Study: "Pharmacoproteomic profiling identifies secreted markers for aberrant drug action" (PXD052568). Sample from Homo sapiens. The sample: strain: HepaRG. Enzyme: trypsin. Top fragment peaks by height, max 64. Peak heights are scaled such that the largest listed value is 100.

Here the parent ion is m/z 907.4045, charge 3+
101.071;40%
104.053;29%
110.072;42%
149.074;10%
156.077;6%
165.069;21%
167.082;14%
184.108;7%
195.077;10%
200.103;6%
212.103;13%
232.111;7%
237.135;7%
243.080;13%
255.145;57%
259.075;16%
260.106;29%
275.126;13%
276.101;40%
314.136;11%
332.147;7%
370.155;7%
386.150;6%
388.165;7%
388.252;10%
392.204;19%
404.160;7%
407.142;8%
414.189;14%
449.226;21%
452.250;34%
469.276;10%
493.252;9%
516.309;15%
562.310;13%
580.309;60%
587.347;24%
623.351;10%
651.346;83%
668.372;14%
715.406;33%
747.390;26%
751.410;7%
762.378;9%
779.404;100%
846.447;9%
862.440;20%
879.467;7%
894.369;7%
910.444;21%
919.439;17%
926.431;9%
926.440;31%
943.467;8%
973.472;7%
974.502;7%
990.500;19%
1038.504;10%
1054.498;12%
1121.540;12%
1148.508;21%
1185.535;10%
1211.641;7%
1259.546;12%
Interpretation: (tmtpro)-M(ox)QAQM(ox)QMQMQGGDGDGGALGHHV
Posterior probability: 50%
Runners-up: (tmtpro)-M(ox)QAQMQM(ox)QMQGGDGDGGALGHHV [45%]
Same sequence; the site is what is uncertain.
Precursor neutral mass: 2719.192 Da
Marked peaks (first sequence): 779.404 -> b4 | 651.346 -> b3 | 580.309 -> b2 | 255.145 -> y2 | 110.072 -> immonium H | 101.071 -> immonium Q | 276.101 -> int. QM(ox) | 452.250 -> b1 | 715.406 -> b4-CH4SO | 926.440 -> b5 | 260.106 -> int. QM | 104.053 -> immonium M | 747.390 -> y8 | 587.347 -> b3-CH4SO | 449.226 -> y4 | 1148.508 -> y13 | 862.440 -> b5-CH4SO | 990.500 -> b6-CH4SO | 392.204 -> y3 | 919.439 -> y10 | 516.309 -> b2-CH4SO | 275.126 -> int. HH | 562.310 -> y5 | 1054.498 -> b6 | 1121.540 -> b7-CH4SO | 1259.546 -> y14-NH3 | 623.351 -> a3 | 1185.535 -> b7 | 762.378 -> b4-NH3 | 407.142 -> int. M(ox)QM | 751.410 -> a4 | 237.135 -> y2-H2O | 404.160 -> int. QM(ox)Q | 388.165 -> int. QMQ | 332.147 -> int. GHH | 232.111 -> int. QM-CO | 200.103 -> int. QA